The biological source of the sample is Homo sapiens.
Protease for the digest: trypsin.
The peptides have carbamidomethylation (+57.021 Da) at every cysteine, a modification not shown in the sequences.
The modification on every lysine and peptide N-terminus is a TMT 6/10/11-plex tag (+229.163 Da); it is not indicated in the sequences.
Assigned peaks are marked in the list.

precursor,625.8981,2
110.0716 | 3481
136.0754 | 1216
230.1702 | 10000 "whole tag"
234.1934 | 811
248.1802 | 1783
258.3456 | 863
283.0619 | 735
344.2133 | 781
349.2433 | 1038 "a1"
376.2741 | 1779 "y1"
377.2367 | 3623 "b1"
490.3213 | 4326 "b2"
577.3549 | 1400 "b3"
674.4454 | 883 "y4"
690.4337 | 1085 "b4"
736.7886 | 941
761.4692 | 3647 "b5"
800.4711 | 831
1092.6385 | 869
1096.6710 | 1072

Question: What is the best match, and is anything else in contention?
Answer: FLSLANK
Conf.: 99%

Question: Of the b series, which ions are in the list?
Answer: b1, b2, b3, b4 and b5.

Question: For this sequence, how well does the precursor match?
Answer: The calculated m/z equals 625.8973; accordingly, the error equals +1.3 ppm.